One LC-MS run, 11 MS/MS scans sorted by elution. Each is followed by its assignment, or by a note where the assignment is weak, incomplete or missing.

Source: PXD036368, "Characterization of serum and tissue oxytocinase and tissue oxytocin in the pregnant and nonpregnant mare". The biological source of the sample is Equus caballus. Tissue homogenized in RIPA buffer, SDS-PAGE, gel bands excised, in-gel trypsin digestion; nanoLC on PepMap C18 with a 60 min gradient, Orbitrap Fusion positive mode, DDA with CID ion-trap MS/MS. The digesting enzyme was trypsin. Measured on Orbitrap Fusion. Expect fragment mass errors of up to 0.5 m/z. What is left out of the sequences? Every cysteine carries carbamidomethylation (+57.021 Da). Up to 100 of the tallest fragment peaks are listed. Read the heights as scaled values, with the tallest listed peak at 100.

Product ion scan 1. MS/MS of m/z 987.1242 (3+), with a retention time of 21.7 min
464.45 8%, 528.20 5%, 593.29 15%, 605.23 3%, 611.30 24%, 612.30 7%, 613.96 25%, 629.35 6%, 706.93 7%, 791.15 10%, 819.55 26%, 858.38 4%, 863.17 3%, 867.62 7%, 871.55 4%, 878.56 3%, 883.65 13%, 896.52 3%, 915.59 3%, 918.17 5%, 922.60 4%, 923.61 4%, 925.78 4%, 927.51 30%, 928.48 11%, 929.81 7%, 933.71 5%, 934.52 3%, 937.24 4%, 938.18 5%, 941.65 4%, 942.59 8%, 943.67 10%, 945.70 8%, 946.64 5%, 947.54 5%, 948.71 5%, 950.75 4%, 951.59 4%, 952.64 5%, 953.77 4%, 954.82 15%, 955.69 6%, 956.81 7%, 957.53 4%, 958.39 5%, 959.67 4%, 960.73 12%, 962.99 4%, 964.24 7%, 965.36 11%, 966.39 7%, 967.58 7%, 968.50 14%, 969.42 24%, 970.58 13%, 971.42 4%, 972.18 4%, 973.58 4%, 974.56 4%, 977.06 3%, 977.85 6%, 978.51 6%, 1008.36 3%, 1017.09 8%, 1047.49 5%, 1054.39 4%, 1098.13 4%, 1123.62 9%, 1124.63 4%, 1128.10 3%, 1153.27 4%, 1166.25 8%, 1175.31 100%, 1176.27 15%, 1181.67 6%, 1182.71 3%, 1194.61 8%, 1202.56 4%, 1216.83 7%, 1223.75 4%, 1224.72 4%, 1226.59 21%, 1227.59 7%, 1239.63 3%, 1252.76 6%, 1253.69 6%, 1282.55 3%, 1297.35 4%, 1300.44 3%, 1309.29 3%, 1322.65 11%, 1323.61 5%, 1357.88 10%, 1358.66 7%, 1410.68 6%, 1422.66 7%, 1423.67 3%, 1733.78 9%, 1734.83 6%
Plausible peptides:
- GPP[Oxidation]GASGAPGPQGFQGPAGEP[Oxidation]GEP[Oxidation]GQTGPAGAR 0.35
- something unlisted 0.65
Labelled peaks:
y7	629.35
y10	927.51
y10^2+	464.45
y13	1226.59
y13^2+	613.96
y17^2+	791.15
y18^2+	819.55
y19^2+	883.65
y23^2+	1098.13
y25^2+	1175.31
b8	611.30
b13	1047.49
b14	1194.61
b15	1322.65
b20	1733.78
b31^2+	1357.88
b8-H2O	593.29
b22-H2O^2+	943.67
y10 isotope	928.48
y13 isotope	1227.59
b15 isotope	1323.61
b20 isotope	1734.83

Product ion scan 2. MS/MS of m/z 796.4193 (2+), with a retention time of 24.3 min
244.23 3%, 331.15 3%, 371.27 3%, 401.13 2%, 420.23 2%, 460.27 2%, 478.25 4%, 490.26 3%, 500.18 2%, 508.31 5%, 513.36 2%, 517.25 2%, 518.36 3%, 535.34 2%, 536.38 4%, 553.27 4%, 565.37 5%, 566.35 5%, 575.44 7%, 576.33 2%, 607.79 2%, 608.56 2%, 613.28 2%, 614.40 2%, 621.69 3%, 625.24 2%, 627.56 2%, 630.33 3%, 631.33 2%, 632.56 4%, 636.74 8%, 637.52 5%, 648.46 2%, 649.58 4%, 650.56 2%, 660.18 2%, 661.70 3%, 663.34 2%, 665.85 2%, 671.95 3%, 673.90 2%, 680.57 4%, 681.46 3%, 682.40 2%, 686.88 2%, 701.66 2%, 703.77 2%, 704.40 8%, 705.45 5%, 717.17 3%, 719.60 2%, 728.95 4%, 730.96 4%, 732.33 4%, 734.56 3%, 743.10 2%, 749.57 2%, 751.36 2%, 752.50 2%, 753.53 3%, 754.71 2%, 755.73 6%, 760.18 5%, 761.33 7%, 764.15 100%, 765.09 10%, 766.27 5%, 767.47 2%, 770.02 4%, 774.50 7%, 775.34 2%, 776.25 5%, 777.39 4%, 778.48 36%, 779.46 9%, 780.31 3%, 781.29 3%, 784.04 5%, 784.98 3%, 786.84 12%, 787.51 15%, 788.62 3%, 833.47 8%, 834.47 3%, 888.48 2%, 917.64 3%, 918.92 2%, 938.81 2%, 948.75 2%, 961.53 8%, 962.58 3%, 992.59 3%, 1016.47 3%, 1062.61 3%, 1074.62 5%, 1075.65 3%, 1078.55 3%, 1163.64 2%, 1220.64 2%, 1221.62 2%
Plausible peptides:
- ALM[Oxidation]NALKEEGFPVR picked at isotope +1 0.99
Elemental formula: C70H115N19O21S
Calculated monoisotopic mass: 1589.8236 Da
Share of listed intensity explained: 16%
Source protein: Leucine-rich PPR motif-containing protein, mitochondrial (LRPPRC, F6YN63)
Labelled peaks:
y3	371.27
y4	518.36
y5	575.44
y6	704.40
y7	833.47
y8	961.53
y9	1074.62
b5	517.25
b6	630.33
b9	1016.47
b11	1220.64
b6-NH3	613.28
prec-H2O^2+	786.84
y5 isotope	576.33
y7 isotope	834.47
y8 isotope	962.58
y9 isotope	1075.65
b11 isotope	1221.62

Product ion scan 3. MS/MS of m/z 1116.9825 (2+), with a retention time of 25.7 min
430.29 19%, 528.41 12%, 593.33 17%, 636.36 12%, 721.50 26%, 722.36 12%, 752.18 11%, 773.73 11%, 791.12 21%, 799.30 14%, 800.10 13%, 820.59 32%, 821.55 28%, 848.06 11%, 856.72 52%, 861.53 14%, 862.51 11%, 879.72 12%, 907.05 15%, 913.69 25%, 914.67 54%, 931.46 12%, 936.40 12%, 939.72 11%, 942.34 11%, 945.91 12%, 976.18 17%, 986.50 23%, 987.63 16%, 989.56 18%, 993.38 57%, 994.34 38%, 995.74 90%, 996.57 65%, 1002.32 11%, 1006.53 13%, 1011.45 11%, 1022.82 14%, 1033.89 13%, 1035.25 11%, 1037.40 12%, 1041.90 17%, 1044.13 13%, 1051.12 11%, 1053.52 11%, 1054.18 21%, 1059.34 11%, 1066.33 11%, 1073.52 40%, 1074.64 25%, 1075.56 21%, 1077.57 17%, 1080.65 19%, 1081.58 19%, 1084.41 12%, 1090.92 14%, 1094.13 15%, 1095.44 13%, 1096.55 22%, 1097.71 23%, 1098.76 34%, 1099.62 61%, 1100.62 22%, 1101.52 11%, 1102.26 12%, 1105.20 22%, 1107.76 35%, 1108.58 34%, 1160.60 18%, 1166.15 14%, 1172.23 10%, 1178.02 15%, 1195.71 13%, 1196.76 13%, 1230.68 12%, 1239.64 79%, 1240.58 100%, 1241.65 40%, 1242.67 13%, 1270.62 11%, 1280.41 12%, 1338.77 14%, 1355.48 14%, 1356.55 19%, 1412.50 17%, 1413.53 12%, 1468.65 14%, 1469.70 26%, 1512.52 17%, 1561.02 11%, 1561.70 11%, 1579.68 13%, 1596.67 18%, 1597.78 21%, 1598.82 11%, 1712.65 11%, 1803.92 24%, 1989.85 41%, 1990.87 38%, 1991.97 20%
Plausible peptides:
- IEYDDQN[Deamidated]DGSCDVKYWPK 0.60
- IEYDDQ[Deamidated]NDGSCDVKYWPK 0.25
Source protein: Filamin B (FLNB, A0A5F5PVA4)
Labelled peaks (best match):
y3	430.29
y4	593.33
y5	721.50
y6	820.59
y10	1239.64
y12	1469.70
y13	1597.78
y14	1712.65
y14^2+	856.72
y15^2+	914.67
y16	1990.87
b5	636.36
b13	1512.52
b16	1989.85
b17^2+	1044.13
y8-H2O	1077.57
b11-H2O	1280.41
b16^2+ or y16^2+	995.74
prec-H2O^2+	1107.76
y5 isotope	722.36
y13 isotope	1598.82
y16 isotope	1991.97

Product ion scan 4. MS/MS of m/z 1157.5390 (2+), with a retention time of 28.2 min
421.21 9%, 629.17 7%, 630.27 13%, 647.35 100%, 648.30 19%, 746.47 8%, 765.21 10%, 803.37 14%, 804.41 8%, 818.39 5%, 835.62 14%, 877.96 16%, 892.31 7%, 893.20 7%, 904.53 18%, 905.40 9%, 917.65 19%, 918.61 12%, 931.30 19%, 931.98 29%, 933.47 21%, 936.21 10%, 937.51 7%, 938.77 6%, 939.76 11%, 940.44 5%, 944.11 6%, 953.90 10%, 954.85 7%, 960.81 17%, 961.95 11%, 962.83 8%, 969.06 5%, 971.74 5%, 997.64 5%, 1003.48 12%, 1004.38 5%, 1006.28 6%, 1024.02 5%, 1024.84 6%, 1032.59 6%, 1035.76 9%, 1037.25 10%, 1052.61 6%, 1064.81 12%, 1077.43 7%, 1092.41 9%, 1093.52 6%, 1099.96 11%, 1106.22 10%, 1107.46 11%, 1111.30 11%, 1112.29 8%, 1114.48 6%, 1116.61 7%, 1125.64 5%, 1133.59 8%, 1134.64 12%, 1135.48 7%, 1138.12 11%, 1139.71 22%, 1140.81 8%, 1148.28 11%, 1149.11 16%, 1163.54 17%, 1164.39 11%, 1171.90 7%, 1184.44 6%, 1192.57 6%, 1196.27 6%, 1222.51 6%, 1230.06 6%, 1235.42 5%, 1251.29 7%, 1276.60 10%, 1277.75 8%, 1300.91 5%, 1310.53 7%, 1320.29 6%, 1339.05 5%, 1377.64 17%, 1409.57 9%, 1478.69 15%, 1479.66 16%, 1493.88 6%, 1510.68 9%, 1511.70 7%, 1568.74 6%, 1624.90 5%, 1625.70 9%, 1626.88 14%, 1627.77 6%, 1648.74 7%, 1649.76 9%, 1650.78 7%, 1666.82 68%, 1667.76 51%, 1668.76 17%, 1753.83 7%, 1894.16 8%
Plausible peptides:
- NACVDKFTTLCVTGVPENCK picked at isotope +1 0.99
Elemental formula: C96H157N27O33S3
Calculated monoisotopic mass: 2312.0599 Da
Share of listed intensity explained: 48%
Labelled peaks:
y3	421.21
y5	647.35
y6	746.47
y7	803.37
y8	904.53
y9	1003.48
y10	1163.54
y11	1276.60
y12	1377.64
y13	1478.69
y14	1625.70
y15	1753.83
y18^2+	1064.81
y19^2+	1099.96
b11	1310.53
b12	1409.57
b13	1510.68
b15	1666.82
y5-NH3	630.27
b7-NH3	818.39
b10-NH3	1133.59
b15-H2O	1648.74
b15-NH3	1649.76
prec-H2O^2+	1148.28
y5 isotope	648.30
y7 isotope	804.41
y8 isotope	905.40
y9 isotope	1004.38
y10 isotope	1164.39
y11 isotope	1277.75
y13 isotope	1479.66
b13 isotope	1511.70
b15-NH3 isotope	1650.78
b15 isotope	1667.76

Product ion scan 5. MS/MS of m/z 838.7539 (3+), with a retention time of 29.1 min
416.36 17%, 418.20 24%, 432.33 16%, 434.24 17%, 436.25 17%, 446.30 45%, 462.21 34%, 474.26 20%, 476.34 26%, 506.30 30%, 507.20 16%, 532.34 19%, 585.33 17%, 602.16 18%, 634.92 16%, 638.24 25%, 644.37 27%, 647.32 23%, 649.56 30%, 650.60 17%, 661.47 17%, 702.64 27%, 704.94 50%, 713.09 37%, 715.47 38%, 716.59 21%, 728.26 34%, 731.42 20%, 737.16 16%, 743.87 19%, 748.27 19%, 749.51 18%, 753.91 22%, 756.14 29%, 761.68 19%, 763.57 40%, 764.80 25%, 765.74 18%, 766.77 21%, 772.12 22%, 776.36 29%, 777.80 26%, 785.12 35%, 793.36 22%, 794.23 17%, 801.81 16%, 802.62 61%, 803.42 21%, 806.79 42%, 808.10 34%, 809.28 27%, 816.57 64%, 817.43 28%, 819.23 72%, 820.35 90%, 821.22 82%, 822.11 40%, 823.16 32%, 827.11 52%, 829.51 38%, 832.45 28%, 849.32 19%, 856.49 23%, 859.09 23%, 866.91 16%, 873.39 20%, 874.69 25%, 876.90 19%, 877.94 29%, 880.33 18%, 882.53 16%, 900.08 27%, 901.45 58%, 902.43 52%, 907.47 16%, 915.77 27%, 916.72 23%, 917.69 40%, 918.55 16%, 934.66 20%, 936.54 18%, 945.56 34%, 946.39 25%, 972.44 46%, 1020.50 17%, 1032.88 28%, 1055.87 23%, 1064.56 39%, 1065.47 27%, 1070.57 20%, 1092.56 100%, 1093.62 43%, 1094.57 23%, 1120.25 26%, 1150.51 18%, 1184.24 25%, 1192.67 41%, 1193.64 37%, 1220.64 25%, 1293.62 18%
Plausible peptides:
- SRAEAEAWYQTKFETLQAQAGK picked at isotope +1 0.99
Elemental formula: C111H169N31O36
Calculated monoisotopic mass: 2512.2347 Da
Share of listed intensity explained: 30%
Source protein: Keratin, type II cytoskeletal 7 (KRT7, A0A5F5Q155)
Labelled peaks:
y5	474.26
y7	715.47
y8	816.57
y9	945.56
y10	1092.56
y11	1220.64
y12^2+	661.47
y14^2+	806.79
b6	644.37
b8	901.45
b9	1064.56
b10	1192.67
b11	1293.62
b11^2+	647.32
b13^2+	785.12
b17^2+	1020.50
b19^2+	1120.25
b21^2+	1184.24
y6-NH3	585.33
y15^2+ or b15^2+	900.08
y7 isotope	716.59
y8 isotope	817.43
y9 isotope	946.39
b9 isotope	1065.47
y10 isotope	1093.62
b10 isotope	1193.64

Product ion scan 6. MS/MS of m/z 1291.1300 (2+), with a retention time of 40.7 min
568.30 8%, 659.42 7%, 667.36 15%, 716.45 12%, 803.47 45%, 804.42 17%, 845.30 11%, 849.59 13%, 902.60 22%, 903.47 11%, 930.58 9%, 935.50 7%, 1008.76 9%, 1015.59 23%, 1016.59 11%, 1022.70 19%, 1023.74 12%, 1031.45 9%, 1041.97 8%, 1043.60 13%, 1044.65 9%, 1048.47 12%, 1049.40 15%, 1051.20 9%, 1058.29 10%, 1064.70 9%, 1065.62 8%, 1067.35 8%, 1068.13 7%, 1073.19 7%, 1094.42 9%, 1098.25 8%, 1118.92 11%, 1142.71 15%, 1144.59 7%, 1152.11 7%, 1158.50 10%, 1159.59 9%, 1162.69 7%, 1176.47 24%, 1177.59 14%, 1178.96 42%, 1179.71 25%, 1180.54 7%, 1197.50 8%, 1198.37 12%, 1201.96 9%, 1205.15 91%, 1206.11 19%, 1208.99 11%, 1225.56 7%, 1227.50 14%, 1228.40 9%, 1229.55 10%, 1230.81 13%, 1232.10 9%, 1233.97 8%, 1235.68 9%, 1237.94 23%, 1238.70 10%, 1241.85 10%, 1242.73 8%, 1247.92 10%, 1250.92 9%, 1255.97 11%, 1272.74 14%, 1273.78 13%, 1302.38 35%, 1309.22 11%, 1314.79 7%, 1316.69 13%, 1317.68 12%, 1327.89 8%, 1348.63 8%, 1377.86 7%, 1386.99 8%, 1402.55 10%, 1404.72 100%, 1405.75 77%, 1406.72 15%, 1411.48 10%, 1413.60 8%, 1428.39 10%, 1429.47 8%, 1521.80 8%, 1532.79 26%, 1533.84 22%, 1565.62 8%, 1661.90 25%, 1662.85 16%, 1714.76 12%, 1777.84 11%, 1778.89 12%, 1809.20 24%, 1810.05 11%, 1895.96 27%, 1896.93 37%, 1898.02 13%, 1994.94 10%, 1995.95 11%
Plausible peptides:
- EQASGIVSFEQPEYLVSGGEQVAR picked at isotope +1 0.95
Elemental formula: C112H174N30O40
Calculated monoisotopic mass: 2579.2504 Da
Share of listed intensity explained: 41%
Source protein: Integrin beta (ITGB4, A0A9L0RKR0)
Labelled peaks:
y6	659.42
y7	716.45
y8	803.47
y9	902.60
y10	1015.59
y13	1404.72
y14	1532.79
y15	1661.90
y17	1895.96
y18	1994.94
b10	1048.47
b11	1176.47
b14	1565.62
b16	1777.84
b6-H2O	568.30
b7-H2O	667.36
b10-NH3	1031.45
b11-H2O	1158.50
y8 isotope	804.42
y9 isotope	903.47
y10 isotope	1016.59
b11 isotope	1177.59
y13 isotope	1405.75
y14 isotope	1533.84
y15 isotope	1662.85
b16 isotope	1778.89
y17 isotope	1896.93
y18 isotope	1995.95

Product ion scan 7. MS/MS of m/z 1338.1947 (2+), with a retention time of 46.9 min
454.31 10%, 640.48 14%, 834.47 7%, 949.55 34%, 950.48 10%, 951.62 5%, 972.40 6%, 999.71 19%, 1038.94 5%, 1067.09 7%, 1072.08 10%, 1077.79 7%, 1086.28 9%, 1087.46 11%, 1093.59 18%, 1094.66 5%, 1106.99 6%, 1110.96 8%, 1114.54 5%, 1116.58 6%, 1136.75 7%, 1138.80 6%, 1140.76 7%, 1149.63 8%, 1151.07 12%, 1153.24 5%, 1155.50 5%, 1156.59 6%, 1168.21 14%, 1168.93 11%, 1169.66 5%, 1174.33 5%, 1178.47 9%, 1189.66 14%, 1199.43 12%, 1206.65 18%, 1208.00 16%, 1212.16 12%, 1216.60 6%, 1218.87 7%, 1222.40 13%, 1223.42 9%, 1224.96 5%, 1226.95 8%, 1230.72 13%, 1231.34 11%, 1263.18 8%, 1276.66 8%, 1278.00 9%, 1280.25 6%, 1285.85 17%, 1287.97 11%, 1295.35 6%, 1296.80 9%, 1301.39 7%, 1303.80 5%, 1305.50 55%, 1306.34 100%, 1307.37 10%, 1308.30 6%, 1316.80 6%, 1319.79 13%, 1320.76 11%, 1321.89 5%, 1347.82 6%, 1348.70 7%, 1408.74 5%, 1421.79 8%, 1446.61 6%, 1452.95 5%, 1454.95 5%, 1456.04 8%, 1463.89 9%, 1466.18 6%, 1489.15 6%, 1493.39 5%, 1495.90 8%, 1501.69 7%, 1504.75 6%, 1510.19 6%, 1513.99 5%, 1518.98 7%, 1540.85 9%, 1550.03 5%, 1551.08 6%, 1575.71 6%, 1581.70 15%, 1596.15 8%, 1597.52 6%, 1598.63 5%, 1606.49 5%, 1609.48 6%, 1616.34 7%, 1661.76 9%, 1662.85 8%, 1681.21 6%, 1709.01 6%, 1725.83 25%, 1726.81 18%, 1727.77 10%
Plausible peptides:
- TIPYSDRLFEM[Oxidation]VLGSPPDSVPLPK picked at isotope +1 0.90
Elemental formula: C122H192N28O37S
Calculated monoisotopic mass: 2673.3724 Da
Share of listed intensity explained: 29%
Source protein: MICOS complex subunit MIC60 (IMMT, F6R6Y0)
Labelled peaks:
y4	454.31
y6	640.48
y9	949.55
y12	1206.65
y13	1305.50
y18^2+	999.71
y22^2+	1230.72
b10	1222.40
b15	1725.83
y8-H2O	834.47
y12-NH3	1189.66
y11 or b9	1093.59
b13 or y15	1581.70
y9 isotope	950.48
b10 isotope	1223.42
b15 isotope	1726.81

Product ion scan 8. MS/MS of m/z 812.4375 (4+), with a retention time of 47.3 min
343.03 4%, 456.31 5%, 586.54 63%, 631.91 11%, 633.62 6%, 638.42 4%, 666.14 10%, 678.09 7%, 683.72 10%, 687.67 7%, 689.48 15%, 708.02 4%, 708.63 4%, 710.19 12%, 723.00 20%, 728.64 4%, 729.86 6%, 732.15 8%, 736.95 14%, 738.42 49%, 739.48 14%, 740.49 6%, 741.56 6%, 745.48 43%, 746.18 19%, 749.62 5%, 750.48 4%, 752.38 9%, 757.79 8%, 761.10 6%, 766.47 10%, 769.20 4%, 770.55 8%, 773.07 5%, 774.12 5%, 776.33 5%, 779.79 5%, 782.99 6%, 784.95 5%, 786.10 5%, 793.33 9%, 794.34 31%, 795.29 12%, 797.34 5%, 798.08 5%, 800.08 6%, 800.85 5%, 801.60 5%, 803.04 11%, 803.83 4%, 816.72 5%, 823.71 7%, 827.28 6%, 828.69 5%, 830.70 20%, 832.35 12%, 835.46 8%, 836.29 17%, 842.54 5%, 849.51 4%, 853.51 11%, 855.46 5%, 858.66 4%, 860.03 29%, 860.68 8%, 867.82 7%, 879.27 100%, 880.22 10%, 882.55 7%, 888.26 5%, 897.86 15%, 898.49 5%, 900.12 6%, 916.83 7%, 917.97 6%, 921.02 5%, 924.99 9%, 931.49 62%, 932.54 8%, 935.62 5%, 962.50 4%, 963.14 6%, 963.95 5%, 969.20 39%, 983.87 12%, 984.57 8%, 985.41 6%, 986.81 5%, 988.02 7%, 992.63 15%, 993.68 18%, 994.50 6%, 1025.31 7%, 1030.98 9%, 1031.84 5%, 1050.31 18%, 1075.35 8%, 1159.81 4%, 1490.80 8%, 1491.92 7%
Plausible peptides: no peptide assigned

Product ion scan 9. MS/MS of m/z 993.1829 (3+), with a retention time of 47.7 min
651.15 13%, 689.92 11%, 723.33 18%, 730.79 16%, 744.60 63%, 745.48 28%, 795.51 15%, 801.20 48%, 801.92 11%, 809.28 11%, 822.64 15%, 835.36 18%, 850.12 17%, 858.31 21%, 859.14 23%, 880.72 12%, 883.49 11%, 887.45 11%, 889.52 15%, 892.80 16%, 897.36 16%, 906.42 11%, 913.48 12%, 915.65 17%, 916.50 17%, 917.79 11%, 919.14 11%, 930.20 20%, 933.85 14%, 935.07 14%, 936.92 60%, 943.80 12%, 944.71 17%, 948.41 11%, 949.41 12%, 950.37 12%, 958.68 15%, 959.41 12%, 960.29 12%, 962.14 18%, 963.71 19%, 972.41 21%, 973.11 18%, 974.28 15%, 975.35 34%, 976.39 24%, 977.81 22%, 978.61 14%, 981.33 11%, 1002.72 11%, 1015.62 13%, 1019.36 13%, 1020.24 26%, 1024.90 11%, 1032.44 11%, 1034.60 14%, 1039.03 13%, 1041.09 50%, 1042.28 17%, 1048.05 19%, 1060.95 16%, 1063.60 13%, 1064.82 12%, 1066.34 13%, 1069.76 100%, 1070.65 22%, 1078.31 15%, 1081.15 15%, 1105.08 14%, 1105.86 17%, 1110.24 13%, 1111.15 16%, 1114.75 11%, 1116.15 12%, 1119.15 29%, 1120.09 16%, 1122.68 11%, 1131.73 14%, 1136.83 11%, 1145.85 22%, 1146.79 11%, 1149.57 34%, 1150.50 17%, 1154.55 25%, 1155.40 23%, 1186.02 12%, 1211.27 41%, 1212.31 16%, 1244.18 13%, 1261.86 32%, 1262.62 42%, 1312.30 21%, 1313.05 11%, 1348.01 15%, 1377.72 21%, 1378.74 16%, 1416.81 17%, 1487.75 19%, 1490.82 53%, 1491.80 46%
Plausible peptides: unidentified

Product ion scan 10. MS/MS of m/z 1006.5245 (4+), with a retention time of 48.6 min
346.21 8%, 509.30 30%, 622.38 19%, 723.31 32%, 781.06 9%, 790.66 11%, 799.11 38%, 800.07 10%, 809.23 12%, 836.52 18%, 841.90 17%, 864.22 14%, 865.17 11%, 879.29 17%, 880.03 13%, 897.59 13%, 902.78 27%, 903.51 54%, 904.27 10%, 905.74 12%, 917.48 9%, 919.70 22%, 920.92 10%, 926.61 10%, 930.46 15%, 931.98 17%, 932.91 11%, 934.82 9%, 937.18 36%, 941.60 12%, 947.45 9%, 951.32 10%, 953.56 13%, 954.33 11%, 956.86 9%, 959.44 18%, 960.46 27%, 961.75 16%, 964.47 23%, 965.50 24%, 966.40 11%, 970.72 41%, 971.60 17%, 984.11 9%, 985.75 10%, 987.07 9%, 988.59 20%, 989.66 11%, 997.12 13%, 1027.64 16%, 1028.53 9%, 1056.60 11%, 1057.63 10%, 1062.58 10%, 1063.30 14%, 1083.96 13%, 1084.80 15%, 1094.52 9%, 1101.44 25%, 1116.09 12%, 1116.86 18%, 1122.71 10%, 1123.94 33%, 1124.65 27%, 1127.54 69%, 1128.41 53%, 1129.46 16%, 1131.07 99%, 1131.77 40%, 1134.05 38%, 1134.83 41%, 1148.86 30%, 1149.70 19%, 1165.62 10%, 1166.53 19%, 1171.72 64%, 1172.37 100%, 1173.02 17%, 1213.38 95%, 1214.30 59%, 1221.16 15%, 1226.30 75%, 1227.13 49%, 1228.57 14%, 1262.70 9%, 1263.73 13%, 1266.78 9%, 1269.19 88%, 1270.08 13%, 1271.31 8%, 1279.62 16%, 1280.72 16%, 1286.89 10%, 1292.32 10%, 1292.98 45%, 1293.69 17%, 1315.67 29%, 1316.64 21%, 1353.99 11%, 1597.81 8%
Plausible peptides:
- RIPADTFAALKNPNAM[Oxidation]LVNLEEPLASTYQDVLYQAK picked at isotope +2 0.90
Elemental formula: C180H286N46O56S
Calculated monoisotopic mass: 4020.0667 Da
Share of listed intensity explained: 33%
Source protein: Ras GTPase-activating-like protein IQGAP1 (IQGAP1, A0A3Q2HXB2)
Labelled peaks:
y3	346.21
y4	509.30
y5	622.38
y7	836.52
y8	964.47
y9	1127.54
y10	1228.57
y11	1315.67
y14^2+	799.11
y21^2+	1221.16
b10	1056.60
b18^2+	970.72
b19^2+	1027.64
b20^3+	723.31
b21^2+	1148.86
b22^2+	1213.38
b25^2+	1353.99
b31^3+	1134.05
b32^3+	1171.72
b33^3+	1226.30
b12-H2O	1280.72
y9 isotope	1128.41
y11 isotope	1316.64

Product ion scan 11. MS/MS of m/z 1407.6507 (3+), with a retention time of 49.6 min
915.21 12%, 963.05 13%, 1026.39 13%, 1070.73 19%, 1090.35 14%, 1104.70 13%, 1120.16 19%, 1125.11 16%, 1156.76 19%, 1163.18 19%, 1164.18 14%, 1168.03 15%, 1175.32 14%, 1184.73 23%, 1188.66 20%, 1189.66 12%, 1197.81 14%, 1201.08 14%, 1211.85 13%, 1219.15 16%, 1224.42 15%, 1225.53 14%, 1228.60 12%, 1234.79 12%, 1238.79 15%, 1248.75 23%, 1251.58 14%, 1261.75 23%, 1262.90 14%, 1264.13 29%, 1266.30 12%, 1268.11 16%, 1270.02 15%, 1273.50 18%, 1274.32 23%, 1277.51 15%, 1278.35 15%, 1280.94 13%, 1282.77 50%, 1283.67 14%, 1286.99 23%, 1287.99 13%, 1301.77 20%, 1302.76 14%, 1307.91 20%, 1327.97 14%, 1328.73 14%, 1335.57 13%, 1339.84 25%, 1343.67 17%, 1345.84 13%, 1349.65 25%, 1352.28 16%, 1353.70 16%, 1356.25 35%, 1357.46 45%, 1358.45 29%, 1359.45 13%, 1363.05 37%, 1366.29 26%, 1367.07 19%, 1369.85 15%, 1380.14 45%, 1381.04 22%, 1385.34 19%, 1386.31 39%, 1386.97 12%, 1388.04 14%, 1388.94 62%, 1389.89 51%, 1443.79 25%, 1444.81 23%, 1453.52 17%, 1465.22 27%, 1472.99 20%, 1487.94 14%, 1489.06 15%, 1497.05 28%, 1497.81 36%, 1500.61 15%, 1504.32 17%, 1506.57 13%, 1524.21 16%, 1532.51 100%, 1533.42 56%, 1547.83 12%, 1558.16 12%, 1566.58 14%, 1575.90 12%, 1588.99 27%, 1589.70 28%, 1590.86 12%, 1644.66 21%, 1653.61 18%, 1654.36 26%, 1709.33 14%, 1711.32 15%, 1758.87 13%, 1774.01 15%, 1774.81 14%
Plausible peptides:
- N[Deamidated]ADENELQEIASEPDSTHVYNVAEFDLM[Oxidation]HTVVESLTR picked at isotope +1 0.30
- NADENELQEIASEPDSTHVYNVAEFDLM[Oxidation]HTVVESLTR picked at isotope +2 0.30
- NADEN[Deamidated]ELQEIASEPDSTHVYNVAEFDLM[Oxidation]HTVVESLTR picked at isotope +1 0.20
- something unlisted 0.20
Source protein: Collagen alpha-1(XIV) chain (COL14A1, A0A9L0RD15)
Labelled peaks (best match):
y11	1301.77
y18^2+	1070.73
y19^2+	1120.16
y22^2+	1282.77
y24^2+	1388.94
y25^2+	1453.52
y26^2+	1497.05
y27^2+	1532.51
y28^2+	1588.99
y29^2+	1653.61
y31^2+	1774.01
b11	1228.60
b30^2+	1709.33
b31^2+	1758.87
y10 or y20^2+	1188.66
y11 isotope	1302.76